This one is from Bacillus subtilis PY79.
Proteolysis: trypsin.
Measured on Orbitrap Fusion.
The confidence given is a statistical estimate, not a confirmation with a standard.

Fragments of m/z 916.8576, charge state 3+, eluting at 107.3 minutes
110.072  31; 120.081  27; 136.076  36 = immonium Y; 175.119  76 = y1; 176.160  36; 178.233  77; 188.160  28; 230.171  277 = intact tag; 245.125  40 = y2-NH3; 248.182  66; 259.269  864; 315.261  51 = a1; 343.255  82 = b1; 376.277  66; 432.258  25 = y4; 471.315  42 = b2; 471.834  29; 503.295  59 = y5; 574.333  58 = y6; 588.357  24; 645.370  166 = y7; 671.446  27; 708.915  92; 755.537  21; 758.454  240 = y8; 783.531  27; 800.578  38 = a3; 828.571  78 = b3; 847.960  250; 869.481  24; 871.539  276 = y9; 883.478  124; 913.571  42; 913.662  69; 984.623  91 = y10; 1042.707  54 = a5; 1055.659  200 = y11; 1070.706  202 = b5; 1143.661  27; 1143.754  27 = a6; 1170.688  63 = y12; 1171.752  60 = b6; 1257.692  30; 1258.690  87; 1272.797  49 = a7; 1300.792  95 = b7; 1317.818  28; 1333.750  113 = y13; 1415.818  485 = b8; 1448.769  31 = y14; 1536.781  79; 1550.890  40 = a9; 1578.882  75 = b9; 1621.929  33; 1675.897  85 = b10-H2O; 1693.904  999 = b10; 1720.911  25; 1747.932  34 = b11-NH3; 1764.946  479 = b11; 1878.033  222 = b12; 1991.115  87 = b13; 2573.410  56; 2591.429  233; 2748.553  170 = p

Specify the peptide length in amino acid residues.
Residue count: 21.

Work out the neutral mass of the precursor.
It is 2747.551 Da, since (m/z − 1.00728) × 3 gives that value.

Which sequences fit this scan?
(tmt)-LQK(tmt)LETEDYDAIILAAAGLSR
Conf.: 99%